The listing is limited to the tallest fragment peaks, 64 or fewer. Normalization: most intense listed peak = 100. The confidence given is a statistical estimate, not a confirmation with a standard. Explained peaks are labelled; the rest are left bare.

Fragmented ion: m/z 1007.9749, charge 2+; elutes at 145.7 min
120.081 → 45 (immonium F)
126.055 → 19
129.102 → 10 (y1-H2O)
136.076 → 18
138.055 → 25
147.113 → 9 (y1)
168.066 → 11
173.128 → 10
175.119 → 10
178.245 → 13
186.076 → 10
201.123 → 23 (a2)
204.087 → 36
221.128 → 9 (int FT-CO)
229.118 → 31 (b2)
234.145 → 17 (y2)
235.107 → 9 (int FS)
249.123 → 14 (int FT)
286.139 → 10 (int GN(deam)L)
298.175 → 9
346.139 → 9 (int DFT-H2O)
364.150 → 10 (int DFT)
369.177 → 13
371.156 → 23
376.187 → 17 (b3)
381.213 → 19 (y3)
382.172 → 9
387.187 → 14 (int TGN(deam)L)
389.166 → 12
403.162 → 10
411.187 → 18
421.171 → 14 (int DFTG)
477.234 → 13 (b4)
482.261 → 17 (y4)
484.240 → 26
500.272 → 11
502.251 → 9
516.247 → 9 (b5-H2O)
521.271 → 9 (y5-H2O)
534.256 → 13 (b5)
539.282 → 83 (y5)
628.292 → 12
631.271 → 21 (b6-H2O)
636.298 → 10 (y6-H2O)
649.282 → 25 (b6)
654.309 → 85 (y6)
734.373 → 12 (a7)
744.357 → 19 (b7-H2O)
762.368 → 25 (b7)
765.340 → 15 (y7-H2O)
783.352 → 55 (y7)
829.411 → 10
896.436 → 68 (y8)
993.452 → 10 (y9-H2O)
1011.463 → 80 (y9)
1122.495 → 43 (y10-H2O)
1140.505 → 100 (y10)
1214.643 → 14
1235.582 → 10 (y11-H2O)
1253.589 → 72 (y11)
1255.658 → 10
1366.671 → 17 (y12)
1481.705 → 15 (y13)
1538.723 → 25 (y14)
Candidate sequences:
1. LDFTGN(deam)LIEDIEDGTFSK, confident
Theoretical neutral mass: 2013.9419 Da; Cleavages seen: 16 of 17; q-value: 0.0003; Protein match: Mimecan (OGN, P20774); Location: 148-165; Residues whose order the peaks leave open: L1-D2

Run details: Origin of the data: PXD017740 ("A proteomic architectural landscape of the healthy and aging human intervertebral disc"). Sample: Homo sapiens. Spatial proteomics of human lumbar intervertebral discs from a young and an aged cadaver, sampling 11 locations (outer and inner annulus fibrosus, nucleus pulposus and transition zone) across three disc levels to build a reference proteome and describe age-related changes. The sample: material: intervertebral disc; extract: 4M guanidine hydrochloride extract, tryptic peptides; fraction: high pH reversed-phase fraction 2. Digestion protease: trypsin. Which instrument and fragmentation? Orbitrap Fusion Lumos and HCD.